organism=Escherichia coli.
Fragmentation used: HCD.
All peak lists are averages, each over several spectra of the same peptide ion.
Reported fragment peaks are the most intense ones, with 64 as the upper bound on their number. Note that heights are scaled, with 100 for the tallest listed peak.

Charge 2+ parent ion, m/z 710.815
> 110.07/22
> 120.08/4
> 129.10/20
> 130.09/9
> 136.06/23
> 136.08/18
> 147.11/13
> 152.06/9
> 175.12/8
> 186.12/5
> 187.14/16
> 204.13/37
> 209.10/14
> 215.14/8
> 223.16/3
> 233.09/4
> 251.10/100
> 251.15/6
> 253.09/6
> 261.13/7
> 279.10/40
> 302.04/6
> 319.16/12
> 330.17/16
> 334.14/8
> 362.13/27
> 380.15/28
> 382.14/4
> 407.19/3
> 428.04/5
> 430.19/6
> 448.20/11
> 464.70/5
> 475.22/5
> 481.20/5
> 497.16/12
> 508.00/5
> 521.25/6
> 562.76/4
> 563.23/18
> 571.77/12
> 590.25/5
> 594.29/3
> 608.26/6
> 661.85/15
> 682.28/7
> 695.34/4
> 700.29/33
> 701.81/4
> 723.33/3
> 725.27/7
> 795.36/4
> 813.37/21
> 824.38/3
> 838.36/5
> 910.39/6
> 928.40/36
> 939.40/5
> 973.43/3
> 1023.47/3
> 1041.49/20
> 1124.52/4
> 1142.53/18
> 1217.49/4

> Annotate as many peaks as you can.
147.11 -> y1, 204.13 -> y2, 319.16 -> y3, 448.20 -> y4, 563.23 -> y5, 700.29 -> y6, 813.37 -> y7, 407.19 -> y7^2, 928.40 -> y8, 464.70 -> y8^2, 1041.49 -> y9, 521.25 -> y9^2, 1142.53 -> y10, 571.77 -> y10^2, 279.10 -> b2, 380.15 -> b3, 608.26 -> b5, 973.43 -> b8, 1217.49 -> b10, 129.10 -> y1-18, 130.09 -> y1-17, 186.12 -> y2-18, 430.19 -> y4-18, 682.28 -> y6-18, 795.36 -> y7-18, 910.39 -> y8-18, 1023.47 -> y9-18, 1124.52 -> y10-18, 562.76 -> y10-18^2, 362.13 -> b3-18, 475.22 -> b4-18, 590.25 -> b5-18, 251.10 -> a2, 701.81 -> precursor-18^2, 187.14 -> TL-28 internal, 215.14 -> TL internal, 223.16 -> IH-28 internal, 251.15 -> IH internal, 253.09 -> HD internal, 330.17 -> TLD internal, 382.14 -> HDE internal, 481.20 -> DIHD internal, 497.16 -> HDEN[Deamidated] internal, 110.07 -> imm(H), 136.08 -> imm(Y)

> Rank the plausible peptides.
DYTLDIHDEN[Deamidated]GK
Posterior probability: 99%

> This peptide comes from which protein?
Aerobic glycerol-3-phosphate dehydrogenase (glpD, P13035), residues 333 to 344.

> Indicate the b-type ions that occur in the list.
b2, b3, b5, b8 and b10.

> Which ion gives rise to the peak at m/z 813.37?
The peak at m/z 813.37 belongs to y7, i.e. the last 7 residues (IHDENGK), charge 1+.